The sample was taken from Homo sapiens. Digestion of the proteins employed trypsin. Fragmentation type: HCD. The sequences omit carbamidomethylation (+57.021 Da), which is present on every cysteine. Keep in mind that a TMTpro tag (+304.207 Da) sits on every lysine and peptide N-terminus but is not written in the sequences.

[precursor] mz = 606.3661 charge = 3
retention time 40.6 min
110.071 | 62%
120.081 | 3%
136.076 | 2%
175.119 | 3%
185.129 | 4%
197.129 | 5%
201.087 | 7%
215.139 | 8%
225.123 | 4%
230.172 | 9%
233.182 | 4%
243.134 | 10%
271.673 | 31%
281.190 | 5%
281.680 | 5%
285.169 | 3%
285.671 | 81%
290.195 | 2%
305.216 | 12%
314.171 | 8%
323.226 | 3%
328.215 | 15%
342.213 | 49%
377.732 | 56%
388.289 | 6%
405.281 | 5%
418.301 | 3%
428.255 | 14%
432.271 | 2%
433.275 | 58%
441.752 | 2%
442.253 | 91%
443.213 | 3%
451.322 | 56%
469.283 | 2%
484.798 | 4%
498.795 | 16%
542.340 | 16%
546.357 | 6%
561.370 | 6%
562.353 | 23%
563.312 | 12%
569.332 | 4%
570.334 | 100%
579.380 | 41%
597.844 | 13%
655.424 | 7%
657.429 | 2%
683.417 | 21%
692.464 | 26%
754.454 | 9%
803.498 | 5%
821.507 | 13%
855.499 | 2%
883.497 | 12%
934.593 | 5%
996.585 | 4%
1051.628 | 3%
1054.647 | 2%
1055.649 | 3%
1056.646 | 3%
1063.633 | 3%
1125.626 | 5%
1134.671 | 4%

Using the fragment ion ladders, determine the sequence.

Precursor neutral mass is 1816.076 Da (m/z 606.3661, charge state 3+).

Here is the y series, read from the C-terminus and starting from water plus a proton (19.018):
y1 451.322: +432.304 = K(+304.21)
y2 579.380: +128.058 = Q
y3 692.464: +113.084 = L/I
y4 821.507: +129.043 = E
y5 934.593: +113.086 = L/I
y6 1063.633: +129.040 = E
y7 1134.671: +71.038 = A
Gap from the last y ion to MH+: 682.41 = a gap (residues unknown)

From the N-terminus, the b series, with one proton (1.007) as its origin:
b1 433.275: +432.268 = Q with the terminal +304.21
b2 570.334: +137.059 = H
b3 683.417: +113.083 = L/I
b4 754.454: +71.037 = A
b5 883.497: +129.043 = E
b6 996.585: +113.088 = L/I
b7 1125.626: +129.041 = E
Step from the final b ion to the whole peptide (MH+ - H2O): 673.45 = a gap (residues unknown)

The peptide QHIAELEIQK is the match, with a theoretical mass of 1816.070 Da. The masses do not tell L from I, so that choice is not read from the ladders.

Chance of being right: 99%
Fragment matches:
imm H: 110.071
internal IA: 185.129
internal AE: 201.087
internal EL-CO: 215.139
internal EL-H2O: 225.123
internal EL: 243.134
y(2)-NH3++: 281.680
b(2)++: 285.671
y(2)++: 290.195
tag ion: 305.216
internal IAE: 314.171
b(3)++: 342.213
b(4)++: 377.732
a(1): 405.281
b(1): 433.275
b(5)++: 442.253
internal AELE: 443.213
y(1): 451.322
b(6)++: 498.795
a(2): 542.340
y(2)-H2O: 561.370
y(2)-NH3: 562.353
b(7)++: 563.312
b(2): 570.334
y(2): 579.380
a(3): 655.424
b(3): 683.417
y(3): 692.464
b(4): 754.454
y(4)-H2O: 803.498
y(4): 821.507
a(5): 855.499
b(5): 883.497
y(5): 934.593
b(6): 996.585
y(6): 1063.633
b(7): 1125.626
y(7): 1134.671